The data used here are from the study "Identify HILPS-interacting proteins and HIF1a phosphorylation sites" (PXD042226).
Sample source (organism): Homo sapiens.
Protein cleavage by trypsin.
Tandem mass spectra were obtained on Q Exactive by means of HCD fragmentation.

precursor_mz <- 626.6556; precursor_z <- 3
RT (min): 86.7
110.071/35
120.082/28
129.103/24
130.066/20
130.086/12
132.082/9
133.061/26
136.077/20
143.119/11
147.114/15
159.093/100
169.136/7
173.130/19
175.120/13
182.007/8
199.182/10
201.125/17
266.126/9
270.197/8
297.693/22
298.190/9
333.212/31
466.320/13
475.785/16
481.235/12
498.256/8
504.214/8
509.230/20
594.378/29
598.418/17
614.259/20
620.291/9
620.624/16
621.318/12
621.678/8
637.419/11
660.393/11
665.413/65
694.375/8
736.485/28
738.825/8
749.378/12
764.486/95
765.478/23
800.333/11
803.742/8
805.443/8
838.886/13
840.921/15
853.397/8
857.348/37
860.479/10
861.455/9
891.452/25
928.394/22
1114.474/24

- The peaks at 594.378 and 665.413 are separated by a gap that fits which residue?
  Peak-to-peak difference 71.035; matches alanine (A), residue mass 71.037.

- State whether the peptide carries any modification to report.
  No, none to report.

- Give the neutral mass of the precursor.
  It comes to 1876.945 Da, via (m/z − 1.00728) × 3.

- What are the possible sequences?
  RIPVQAVWAGWGHASEN
Chance of being right: 99%
Runners-up: none close

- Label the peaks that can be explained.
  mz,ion
110.071,imm H
133.061,y1
159.093,imm W
175.120,b3-H2O++
266.126,GHA internal
270.197,b2
297.693,b5++
333.212,b6++
466.320,b4
475.785,b8++
594.378,b5
614.259,y6
637.419,a6
665.413,b6
736.485,a7
764.486,b7
800.333,y7
857.348,y8
928.394,y9
1114.474,y10

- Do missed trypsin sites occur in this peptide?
  missed=1; after R1.